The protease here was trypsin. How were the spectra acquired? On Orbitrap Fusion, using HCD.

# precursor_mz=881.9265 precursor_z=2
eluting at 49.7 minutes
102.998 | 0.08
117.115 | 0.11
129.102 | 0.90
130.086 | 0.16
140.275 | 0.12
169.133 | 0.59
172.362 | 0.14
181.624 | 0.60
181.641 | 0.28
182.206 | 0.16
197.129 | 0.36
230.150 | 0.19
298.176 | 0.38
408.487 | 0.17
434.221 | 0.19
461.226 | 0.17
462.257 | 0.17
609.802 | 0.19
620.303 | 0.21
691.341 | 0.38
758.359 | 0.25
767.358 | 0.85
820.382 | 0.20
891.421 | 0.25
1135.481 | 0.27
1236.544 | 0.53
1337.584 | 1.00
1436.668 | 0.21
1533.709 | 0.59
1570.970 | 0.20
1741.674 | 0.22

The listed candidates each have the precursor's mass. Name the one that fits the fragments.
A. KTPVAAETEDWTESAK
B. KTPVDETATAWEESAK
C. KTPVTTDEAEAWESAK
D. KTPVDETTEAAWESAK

Option C. The matched b and y ions number 6 for A, 8 for B, 12 for C and 9 for D.

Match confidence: very high, 99%
Fragment annotation:
434.22: y4
620.30: y5
691.34: y6
820.38: y7
891.42: y8
1135.48: y10
1236.54: y11
1337.58: y12
1436.67: y13
1533.71: y14
767.36: y14++
230.15: b2
129.10: y1-H2O
130.09: y1-NH3
758.36: y14-H2O++
169.13: internal-PV-CO
197.13: internal-PV
298.18: internal-TPV